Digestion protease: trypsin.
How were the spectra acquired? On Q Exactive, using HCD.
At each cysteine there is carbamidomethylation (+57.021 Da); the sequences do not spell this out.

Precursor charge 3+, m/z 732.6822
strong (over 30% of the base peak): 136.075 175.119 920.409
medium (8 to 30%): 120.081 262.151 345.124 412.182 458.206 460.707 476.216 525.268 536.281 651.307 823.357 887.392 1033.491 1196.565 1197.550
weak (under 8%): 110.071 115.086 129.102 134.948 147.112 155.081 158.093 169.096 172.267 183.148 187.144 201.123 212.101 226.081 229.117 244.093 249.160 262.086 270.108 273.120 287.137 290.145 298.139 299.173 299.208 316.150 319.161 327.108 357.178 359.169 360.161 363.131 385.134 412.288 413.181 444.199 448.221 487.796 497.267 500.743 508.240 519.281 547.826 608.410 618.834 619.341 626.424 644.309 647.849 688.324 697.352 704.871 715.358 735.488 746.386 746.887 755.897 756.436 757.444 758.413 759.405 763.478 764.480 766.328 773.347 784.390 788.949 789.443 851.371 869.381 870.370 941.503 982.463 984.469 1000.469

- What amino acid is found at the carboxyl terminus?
  Residue: arginine (R).

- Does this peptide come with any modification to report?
  No, there is none to report.

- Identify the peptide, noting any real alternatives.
  CTTIPAENLYLPGDDFVDR
Confidence: very high
Runners-up: none close

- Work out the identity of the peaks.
  120.081 (F immonium), 136.075 (Y immonium), 155.081 (int(PG)), 158.093 (y_1-NH3), 169.096 (int(PA)), 175.119 (y_1), 226.081 (int(EN-H2O)), 244.093 (int(EN)), 262.086 (b_2), 270.108 (int(PGD)), 273.120 (y_2-NH3), 290.145 (y_2), 298.139 (int(PAE)), 345.124 (b_3-H2O), 357.178 (int(ENL)), 363.131 (b_3), 385.134 (int(PGDD)), 412.182 (y_7(2+)), 448.221 (a_4), 458.206 (b_4-H2O), 460.707 (y_8(2+)), 476.216 (b_4), 508.240 (y_9-H2O(2+)), 525.268 (int(PAENL)), 536.281 (y_4), 644.309 (b_6), 651.307 (y_5), 688.324 (int(PAENLY)), 766.328 (y_6), 773.347 (b_7), 823.357 (y_7), 869.381 (b_8-H2O), 870.370 (b_8-NH3), 887.392 (b_8), 920.409 (y_8), 982.463 (b_9-H2O), 1000.469 (b_9), 1033.491 (y_9), 1196.565 (y_10)

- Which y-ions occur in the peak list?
  y1, y2, y4, y5, y6, y7, y8, y9 and y10.

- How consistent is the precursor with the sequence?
  Calculation gives m/z 732.6808, hence an error of +1.9 ppm.